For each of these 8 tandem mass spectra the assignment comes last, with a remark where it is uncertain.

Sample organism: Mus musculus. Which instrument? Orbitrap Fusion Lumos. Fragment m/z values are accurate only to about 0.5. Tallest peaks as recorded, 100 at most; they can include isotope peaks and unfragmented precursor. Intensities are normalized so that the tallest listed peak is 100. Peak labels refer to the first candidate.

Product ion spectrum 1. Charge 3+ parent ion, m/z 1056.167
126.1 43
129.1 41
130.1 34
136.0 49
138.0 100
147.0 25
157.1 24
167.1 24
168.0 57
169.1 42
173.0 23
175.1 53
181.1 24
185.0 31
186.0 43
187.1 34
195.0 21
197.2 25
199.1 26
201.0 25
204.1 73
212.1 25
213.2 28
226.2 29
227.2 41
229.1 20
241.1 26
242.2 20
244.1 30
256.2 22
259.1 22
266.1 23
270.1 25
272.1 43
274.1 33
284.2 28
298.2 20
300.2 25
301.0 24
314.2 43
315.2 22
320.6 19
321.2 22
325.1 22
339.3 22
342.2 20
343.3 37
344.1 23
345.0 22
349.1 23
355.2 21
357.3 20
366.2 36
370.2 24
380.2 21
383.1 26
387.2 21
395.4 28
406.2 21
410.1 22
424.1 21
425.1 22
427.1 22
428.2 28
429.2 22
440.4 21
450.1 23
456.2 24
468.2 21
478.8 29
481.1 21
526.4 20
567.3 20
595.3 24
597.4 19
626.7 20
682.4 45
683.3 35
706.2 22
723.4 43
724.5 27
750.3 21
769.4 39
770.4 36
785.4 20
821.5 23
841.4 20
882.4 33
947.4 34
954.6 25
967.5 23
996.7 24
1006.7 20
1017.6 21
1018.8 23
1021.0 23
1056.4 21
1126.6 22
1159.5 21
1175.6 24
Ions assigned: no ion series assigned
Peptide call: not identified

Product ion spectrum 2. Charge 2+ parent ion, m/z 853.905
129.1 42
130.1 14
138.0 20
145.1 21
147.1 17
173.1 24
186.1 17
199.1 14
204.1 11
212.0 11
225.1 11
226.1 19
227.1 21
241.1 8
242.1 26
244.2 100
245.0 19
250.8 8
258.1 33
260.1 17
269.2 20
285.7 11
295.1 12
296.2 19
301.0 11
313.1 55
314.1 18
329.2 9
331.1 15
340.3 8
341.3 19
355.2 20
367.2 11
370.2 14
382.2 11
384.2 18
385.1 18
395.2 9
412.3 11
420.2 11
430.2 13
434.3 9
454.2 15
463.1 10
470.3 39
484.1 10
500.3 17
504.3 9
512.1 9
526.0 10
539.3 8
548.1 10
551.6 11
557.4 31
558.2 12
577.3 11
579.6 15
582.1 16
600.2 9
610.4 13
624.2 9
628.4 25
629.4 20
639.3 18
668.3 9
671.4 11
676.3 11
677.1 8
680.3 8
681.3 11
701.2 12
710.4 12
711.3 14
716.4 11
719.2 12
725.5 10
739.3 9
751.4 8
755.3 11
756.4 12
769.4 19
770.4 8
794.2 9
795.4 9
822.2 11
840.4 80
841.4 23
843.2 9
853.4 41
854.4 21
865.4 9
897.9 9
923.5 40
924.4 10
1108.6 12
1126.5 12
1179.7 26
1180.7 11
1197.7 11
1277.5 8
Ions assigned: y1 at 147.1 | y2 at 244.2 | y4 at 470.3 | y5 at 557.4 | y6 at 628.4 | y8 at 840.4 | y12 at 1277.5 | y12^2+ at 639.3 | b2 at 173.1 | b3 at 260.1 | b4 at 331.1 | b5 at 430.2 | y1-18 at 129.1 | y5-18 at 539.3 | y6-18 at 610.4 | y9-98 at 923.5 | y11-98 at 1108.6 | y12-98 at 1179.7 | b3-18 at 242.1 | b4-18 at 313.1 | b5-18 at 412.3 | a2 at 145.1 | y5 13C at 558.2 | y8 13C at 841.4 | y9-98 13C at 924.4 | y12-98 13C at 1180.7
Peptide call: TASAVAGKT(ph)PDASPEPK
Posterior probability: 99%
Also possible: none
Calculated mass: 1705.7924 Da; Backbone bonds with an ion: 10 of 16; Taxon: Mus musculus

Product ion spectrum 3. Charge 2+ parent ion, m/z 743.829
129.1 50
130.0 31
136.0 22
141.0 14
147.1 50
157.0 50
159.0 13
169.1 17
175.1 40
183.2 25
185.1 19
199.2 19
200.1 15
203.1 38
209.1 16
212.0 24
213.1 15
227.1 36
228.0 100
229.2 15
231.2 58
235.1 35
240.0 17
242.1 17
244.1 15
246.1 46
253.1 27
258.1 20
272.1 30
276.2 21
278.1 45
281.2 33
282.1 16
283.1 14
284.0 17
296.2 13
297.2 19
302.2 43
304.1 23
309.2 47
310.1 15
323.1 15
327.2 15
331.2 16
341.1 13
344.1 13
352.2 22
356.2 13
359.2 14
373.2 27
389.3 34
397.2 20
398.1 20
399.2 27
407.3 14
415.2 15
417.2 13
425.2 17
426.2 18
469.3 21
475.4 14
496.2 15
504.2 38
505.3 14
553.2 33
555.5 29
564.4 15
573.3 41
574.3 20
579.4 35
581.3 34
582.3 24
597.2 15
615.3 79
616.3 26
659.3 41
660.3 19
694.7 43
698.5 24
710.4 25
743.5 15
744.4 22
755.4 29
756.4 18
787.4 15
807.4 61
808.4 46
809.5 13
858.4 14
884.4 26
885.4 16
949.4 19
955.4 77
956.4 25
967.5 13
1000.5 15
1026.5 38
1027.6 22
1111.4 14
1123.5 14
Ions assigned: y2 at 276.2 | y3 at 389.3 | y5 at 615.3 | b2 at 175.1 | b3 at 246.1 | b4 at 359.2 | y1-18 at 129.1 | y2-18 at 258.1 | y7-98 at 755.4 | y9-17 at 1111.4 | b2-18 at 157.0 | b3-18 at 228.0 | b5-18 at 469.3 | a4 at 331.2 | y1 or a2 at 147.1 | b10-98 or y8 at 1000.5 | prec-98^2+ at 694.7 | y7-98 13C at 756.4
Peptide call: SSAIQM(ox)GT(ph)PELEK
Posterior probability: 99%
Also possible: none
Calculated mass: 1485.6422 Da; Backbone bonds with an ion: 6 of 12; Taxon: Mus musculus

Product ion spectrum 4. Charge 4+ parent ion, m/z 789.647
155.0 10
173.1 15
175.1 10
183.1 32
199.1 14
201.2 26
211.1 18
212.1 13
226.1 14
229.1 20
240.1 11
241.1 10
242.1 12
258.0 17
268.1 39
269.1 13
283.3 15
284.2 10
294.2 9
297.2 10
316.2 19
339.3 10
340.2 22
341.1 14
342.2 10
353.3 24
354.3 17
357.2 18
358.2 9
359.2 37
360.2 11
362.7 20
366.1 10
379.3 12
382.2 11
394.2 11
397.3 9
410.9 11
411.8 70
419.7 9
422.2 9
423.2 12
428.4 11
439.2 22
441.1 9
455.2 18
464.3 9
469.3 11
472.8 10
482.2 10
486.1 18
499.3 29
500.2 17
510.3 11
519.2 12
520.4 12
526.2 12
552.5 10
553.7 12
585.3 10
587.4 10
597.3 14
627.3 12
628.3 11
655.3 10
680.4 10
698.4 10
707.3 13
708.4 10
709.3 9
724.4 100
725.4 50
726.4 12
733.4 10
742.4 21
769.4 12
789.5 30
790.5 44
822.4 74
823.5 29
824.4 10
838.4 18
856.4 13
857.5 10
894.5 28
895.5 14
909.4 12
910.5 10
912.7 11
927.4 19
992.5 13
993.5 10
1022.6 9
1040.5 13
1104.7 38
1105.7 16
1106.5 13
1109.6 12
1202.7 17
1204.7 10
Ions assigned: y1 at 175.1 | y3 at 359.2 | y4 at 526.2 | y5 at 597.3 | y6 at 725.4 | y7 at 822.4 | y7^2+ at 411.8 | y9 at 992.5 | y11 at 1202.7 | b2 at 155.0 | b4 at 340.2 | b5 at 439.2 | b7 at 627.3 | b8 at 698.4 | b9 at 769.4 | b10 at 856.4 | b12 at 1040.5 | y5-98 at 499.3 | y6-18 at 707.3 | y7-98 at 724.4 | y9-98 at 894.5 | y11-98 at 1104.7 | b5-17 at 422.2 | b8-18 at 680.4 | b10-18 at 838.4 | b13-18 at 1109.6 | y3 13C at 360.2 | y6 13C at 726.4 | y7 13C at 823.5 | y9-98 13C at 895.5 | y9 13C at 993.5
Peptide call: GPGQVSTAASALSLDLQEVEPLGLPQAS(ph)PSR
Posterior probability: 98%
Also possible: none
Calculated mass: 3154.5547 Da; Backbone bonds with an ion: 16 of 30; Taxon: Mus musculus

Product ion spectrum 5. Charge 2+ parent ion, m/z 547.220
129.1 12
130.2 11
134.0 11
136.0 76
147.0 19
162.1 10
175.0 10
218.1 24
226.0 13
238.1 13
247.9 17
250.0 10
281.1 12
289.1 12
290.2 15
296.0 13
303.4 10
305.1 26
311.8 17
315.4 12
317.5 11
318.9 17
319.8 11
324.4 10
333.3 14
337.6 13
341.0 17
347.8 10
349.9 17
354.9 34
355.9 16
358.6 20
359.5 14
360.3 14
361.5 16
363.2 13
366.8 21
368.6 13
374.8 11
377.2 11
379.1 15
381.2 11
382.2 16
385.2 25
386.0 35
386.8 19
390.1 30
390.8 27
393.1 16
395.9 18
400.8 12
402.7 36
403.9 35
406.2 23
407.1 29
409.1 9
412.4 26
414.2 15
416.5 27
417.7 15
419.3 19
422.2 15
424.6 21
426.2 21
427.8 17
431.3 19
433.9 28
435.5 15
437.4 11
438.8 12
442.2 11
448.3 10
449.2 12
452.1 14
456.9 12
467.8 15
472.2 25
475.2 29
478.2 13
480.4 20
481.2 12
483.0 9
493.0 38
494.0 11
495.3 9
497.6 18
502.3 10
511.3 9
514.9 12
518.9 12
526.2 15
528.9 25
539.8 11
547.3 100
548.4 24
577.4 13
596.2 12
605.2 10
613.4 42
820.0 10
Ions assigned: no ion series assigned
Peptide call: not identified

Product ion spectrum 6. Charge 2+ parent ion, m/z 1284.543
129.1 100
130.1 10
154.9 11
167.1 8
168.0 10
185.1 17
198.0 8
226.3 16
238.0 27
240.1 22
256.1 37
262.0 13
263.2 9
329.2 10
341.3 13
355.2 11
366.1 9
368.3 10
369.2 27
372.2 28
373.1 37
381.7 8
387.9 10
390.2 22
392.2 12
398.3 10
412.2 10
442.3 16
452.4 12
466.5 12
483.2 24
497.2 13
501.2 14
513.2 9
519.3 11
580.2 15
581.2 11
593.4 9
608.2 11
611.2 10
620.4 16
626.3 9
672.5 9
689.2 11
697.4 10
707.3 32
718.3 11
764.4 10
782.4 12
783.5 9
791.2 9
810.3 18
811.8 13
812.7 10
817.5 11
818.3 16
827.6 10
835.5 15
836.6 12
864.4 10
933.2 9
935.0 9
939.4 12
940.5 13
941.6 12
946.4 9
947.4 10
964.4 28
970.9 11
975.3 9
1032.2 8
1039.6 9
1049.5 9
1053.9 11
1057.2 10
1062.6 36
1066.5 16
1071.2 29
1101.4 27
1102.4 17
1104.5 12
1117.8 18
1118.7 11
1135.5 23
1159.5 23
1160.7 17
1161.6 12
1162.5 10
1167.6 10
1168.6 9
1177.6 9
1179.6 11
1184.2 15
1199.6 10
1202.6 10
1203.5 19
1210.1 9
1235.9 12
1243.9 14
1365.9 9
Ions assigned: no ion series assigned
Peptide call: no confident match

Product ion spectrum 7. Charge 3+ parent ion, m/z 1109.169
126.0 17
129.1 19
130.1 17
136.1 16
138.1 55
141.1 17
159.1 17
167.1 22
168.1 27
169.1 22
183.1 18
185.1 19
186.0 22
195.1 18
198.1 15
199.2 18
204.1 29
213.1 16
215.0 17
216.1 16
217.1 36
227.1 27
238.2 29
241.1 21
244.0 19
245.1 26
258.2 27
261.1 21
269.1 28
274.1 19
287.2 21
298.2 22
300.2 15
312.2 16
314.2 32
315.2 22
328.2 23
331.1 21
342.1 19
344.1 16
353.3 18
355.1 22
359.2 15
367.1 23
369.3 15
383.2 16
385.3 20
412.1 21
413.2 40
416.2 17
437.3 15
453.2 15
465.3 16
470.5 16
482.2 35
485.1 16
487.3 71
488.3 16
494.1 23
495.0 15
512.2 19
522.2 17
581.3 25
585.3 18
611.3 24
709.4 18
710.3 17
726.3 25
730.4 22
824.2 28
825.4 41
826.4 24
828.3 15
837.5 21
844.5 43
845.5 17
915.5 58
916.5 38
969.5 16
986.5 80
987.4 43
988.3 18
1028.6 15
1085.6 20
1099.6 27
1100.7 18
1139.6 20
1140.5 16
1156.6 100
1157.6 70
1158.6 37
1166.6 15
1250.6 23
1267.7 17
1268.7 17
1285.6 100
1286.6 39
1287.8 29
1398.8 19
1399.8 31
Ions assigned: no ion series assigned
Peptide call: unidentified

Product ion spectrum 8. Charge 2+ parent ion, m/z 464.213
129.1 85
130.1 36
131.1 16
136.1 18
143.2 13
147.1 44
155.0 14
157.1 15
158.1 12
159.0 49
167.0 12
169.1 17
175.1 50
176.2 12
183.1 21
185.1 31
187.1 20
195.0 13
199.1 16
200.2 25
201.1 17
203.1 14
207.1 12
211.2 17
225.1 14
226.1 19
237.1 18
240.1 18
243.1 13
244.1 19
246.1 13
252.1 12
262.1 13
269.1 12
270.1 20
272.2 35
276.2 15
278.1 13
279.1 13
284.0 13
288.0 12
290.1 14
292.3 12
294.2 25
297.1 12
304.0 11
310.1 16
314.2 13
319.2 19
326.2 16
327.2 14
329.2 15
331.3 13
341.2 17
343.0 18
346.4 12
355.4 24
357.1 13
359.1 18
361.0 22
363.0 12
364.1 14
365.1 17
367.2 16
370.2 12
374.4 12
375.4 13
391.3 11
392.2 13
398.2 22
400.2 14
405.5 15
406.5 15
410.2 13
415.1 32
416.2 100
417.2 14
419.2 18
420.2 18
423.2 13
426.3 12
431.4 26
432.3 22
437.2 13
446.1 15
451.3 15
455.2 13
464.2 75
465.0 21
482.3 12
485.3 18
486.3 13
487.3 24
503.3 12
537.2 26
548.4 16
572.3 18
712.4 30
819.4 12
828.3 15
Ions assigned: y1 at 147.1 | y3 at 319.2 | y4 at 416.2 | y5 at 503.3 | y8 at 828.3 | y1-18 at 129.1 | b2-98 at 169.1 | b3-98 at 240.1 | a3 at 310.1 | prec-98^2+ at 415.1 | prec-18^2+ at 455.2 | y4 13C at 417.2
Peptide call: VS(ph)ASSPTAK
Posterior probability: 60%
Also possible: VSAS(ph)SPTAK (30%); VSASS(ph)PTAK (10%)
Too few site-determining ions to place the modification firmly.
Taxon: Mus musculus